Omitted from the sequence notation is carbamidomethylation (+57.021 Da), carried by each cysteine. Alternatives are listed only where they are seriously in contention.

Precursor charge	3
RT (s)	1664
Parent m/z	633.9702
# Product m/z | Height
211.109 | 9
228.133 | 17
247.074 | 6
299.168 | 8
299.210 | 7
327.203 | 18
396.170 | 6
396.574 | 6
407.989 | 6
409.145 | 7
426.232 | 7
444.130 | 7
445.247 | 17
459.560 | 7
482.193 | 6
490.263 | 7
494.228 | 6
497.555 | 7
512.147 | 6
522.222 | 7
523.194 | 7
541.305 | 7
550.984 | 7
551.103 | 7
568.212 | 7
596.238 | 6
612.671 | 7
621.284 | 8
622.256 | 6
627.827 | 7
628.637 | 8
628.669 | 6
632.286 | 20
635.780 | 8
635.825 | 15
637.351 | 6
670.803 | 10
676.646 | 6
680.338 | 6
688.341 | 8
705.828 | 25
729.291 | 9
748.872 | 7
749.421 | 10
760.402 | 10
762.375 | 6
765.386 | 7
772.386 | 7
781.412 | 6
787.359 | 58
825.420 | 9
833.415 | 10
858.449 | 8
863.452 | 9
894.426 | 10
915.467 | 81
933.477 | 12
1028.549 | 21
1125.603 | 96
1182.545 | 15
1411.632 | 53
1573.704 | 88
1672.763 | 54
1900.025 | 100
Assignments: {"760.402": "y6", "705.828": "y12++", "1573.704": "y13 +Y", "787.359": "y13++", "1672.763": "y14 +V", "228.133": "b2 +LN", "327.203": "b3 +V", "490.263": "b4 +Y", "211.109": "b2-NH3", "299.210": "a3"}
Putative peptide: LNVYASAEYEKNDEVR (confidence 90%)
PTMs: none
Chemical formula: C82H126N22O30
Intensity explained: 28%
Backbone bonds with an ion: 4 of 15
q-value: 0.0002
Protein match: TonB-dependent outer membrane receptor ChvT (chvT, A0A0H3CCA6)
Neutral mass: 1898.889 Da

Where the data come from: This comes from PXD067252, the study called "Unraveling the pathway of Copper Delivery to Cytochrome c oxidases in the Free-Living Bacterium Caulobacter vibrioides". The sample is from Caulobacter vibrioides NA1000. Proteolysis: trypsin. Instrument | timsTOF Pro.